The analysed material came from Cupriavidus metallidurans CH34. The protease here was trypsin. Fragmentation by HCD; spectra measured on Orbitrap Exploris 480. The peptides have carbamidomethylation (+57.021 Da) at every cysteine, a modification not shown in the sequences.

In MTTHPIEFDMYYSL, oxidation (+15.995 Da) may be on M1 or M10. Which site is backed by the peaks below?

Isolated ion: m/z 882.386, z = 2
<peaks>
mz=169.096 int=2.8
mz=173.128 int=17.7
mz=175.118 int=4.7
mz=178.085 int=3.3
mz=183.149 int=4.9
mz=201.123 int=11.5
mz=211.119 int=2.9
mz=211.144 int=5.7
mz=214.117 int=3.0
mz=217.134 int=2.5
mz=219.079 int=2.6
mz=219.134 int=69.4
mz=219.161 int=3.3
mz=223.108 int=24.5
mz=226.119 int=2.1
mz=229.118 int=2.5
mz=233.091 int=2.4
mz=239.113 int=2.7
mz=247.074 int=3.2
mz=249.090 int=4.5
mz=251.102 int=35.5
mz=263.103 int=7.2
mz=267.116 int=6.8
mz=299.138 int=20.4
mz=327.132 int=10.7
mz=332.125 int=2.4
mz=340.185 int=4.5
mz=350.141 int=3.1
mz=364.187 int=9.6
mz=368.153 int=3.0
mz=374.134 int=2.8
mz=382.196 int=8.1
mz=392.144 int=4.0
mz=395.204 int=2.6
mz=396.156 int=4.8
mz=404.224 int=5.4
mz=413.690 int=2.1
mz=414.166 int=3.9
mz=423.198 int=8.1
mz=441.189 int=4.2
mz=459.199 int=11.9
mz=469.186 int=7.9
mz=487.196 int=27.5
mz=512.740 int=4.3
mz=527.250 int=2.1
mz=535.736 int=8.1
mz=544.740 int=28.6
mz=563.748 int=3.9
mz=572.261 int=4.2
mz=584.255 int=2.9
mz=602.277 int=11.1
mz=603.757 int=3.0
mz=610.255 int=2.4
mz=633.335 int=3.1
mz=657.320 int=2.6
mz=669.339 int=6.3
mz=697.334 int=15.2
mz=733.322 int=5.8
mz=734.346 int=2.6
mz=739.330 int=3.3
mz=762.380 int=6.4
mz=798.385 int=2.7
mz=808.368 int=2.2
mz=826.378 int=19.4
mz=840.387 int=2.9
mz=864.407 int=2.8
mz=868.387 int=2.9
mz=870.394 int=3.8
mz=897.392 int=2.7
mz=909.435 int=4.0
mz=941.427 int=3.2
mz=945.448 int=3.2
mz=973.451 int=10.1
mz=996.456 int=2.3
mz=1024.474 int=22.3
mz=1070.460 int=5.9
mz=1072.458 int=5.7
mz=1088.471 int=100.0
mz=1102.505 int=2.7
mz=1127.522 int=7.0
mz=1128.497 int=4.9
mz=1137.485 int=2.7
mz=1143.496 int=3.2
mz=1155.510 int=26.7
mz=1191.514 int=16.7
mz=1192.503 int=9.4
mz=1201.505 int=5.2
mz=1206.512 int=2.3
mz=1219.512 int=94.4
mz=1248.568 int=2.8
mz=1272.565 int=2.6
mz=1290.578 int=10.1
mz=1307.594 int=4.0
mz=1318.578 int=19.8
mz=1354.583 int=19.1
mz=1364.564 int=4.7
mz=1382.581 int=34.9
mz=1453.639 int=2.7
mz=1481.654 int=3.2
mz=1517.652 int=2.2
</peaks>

b4 at 487.196, b9²⁺ at 544.740 and b9 at 1088.471 can be explained by M1 but not by M10. The location is M1: M[Oxidation]TTHPIEFDMYYSL.

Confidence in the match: confident
Ion assignments: int(PI-CO) 183.149; y2-H2O 201.123; int(TH-CO) 211.119; int(PI) 211.144; int(DM-CO) 219.079; y2 219.134; int(YS-CO) 223.108; int(YS-H2O) 233.091; int(TH) 239.113; int(DM) 247.074; b2 249.090; int(YS) 251.102; int(FD) 263.103; int(YY-CO) 299.138; int(YY) 327.132; b3-H2O 332.125; int(PIE) 340.185; b3 350.141; y3-H2O 364.187; int(EFD-H2O) 374.134; y3 382.196; int(EFD) 392.144; int(YYS-H2O) 396.156; b7²⁺ 413.690; int(YYS) 414.166; b4-CH4SO 423.198; a4 459.199; b4-H2O 469.186; b4 487.196; y4-H2O 527.250; b9-H2O²⁺ 535.736; b9²⁺ 544.740; b5 584.255; b10²⁺ 610.255; b6-CH4SO 633.335; a6 669.339; b6 697.334; int(PIEFDM) 733.322; b7-CH4SO 762.380; a7 798.385; b7-H2O 808.368; b7 826.378; a8 945.448; b8 973.451; b9-CH4SO 1024.474; b9-H2O 1070.460; b9 1088.471; b10-CH4SO 1155.510; a10 1191.514; b10-H2O 1201.505; b10 1219.512; b11-CH4SO 1318.578; a11 1354.583; b11-H2O 1364.564; b11 1382.581